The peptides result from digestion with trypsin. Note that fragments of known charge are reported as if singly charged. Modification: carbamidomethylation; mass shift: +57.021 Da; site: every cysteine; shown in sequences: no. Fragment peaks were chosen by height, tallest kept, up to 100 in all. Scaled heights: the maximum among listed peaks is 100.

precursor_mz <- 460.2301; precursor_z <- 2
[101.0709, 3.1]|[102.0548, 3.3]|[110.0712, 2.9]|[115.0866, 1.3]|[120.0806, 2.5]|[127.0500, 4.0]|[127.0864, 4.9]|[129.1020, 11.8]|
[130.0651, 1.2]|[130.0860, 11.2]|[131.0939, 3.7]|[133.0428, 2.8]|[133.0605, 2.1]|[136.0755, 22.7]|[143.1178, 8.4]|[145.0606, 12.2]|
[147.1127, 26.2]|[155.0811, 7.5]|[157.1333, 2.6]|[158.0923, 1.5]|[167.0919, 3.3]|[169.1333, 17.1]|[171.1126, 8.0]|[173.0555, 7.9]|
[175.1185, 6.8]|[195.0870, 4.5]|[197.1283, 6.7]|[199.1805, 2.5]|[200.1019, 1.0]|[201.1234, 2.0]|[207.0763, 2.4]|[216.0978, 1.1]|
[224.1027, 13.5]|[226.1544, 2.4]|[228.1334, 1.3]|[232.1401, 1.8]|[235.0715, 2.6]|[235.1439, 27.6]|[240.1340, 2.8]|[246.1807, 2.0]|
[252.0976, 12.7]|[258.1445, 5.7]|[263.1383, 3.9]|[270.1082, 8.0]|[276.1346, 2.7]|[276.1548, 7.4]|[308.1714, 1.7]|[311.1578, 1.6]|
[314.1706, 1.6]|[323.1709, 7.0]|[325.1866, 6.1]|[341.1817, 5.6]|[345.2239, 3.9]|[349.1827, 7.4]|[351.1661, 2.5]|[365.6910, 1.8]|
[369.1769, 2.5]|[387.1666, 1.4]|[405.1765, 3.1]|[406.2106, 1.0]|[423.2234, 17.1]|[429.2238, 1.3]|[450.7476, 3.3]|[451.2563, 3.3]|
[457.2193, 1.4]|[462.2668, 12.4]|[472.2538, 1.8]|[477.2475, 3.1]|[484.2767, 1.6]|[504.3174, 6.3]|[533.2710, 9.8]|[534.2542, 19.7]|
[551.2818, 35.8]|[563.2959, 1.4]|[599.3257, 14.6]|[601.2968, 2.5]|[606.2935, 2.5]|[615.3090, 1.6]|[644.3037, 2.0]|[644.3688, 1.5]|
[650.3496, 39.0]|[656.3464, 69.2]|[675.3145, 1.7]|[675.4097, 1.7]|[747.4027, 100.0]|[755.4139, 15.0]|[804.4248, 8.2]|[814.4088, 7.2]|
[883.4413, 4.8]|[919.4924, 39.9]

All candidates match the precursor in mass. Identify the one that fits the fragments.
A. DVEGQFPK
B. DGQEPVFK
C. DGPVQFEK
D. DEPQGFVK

C: DGPVQFEK. Counting the matched b and y ions gives 2 for A, 4 for B, 11 for C and 3 for D.

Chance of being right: 99%
Ion assignments: 101.0709 = Imm-Q | 102.0548 = Imm-E | 120.0806 = Imm-F | 127.0864 = int GP-CO | 129.1020 = y1-H2O | 130.0860 = y1-NH3 | 145.0606 = a2 | 147.1127 = y1 | 155.0811 = int GP | 169.1333 = int PV-CO | 173.0555 = b2 | 197.1283 = int PV | 228.1334 = int VQ | 252.0976 = b3-H2O | 258.1445 = y2-H2O | 270.1082 = b3 | 276.1346 = int QF | 276.1548 = y2 | 325.1866 = int PVQ | 341.1817 = a4 | 351.1661 = b4-H2O | 365.6910 = y6-NH3^2 | 369.1769 = b4 | 387.1666 = int QFE-H2O | 405.1765 = int QFE | 423.2234 = y3 | 472.2538 = int PVQF | 533.2710 = y4-H2O | 534.2542 = y4-NH3 | 551.2818 = y4 | 601.2968 = int PVQFE | 644.3037 = b6 | 650.3496 = y5 | 747.4027 = y6 | 804.4248 = y7